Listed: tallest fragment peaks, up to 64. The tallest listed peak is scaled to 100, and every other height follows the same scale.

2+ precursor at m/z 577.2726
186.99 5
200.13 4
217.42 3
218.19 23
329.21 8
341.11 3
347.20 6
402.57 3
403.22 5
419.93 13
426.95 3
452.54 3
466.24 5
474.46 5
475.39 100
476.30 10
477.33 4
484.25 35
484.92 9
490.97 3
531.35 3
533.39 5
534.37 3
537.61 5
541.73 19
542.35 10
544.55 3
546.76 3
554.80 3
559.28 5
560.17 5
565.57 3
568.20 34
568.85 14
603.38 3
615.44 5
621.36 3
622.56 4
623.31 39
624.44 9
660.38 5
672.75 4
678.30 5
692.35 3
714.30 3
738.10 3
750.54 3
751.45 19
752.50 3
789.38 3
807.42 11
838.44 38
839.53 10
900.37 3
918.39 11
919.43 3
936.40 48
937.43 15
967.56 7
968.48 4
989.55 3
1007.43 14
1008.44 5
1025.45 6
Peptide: ADESKFEQ[Deamidated]AK [99%]
Mods: deamidation on Q8
Elemental formula: C49H76N12O20
Monoisotopic mass: 1152.5299 Da
Precursor error: +0.7 ppm
Backbone bonds with an ion: 9 of 9
Organism: Staphylococcus aureus
Observed mass: 1152.531 Da
Peak assignments: 218.19 y2 | 347.20 y3 | 476.30 y4 | 623.31 y5 | 751.45 y6 | 838.44 y7 | 419.93 y7++ | 967.56 y8 | 484.25 y8++ | 541.73 y9++ | 403.22 b4 | 531.35 b5 | 678.30 b6 | 807.42 b7 | 936.40 b8 | 1007.43 b9 | 200.13 y2-H2O | 329.21 y3-H2O | 475.39 y8-H2O++ | 660.38 b6-H2O | 789.38 b7-H2O | 918.39 b8-H2O | 568.20 p-H2O++ | 477.33 y4 isotope | 624.44 y5 isotope | 752.50 y6 isotope | 839.53 y7 isotope | 937.43 b8 isotope | 968.48 y8 isotope | 1008.44 b9 isotope

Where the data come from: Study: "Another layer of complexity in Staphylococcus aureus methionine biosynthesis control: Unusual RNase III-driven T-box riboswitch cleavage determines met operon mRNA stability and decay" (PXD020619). Sample source (organism): Staphylococcus aureus subsp. aureus str. Newman. Sample details: strain: Newman; material: cells; medium: chemically defined medium without methionine; treatment: methionine addition after methionine deprivation; dose: 10 mM methionine; time: 240 min after methionine addition; method: Orbitrap Elite, label-free. Protease: trypsin. Fragmentation was done with CID. The fragment scans are low resolution (about ±0.5 m/z).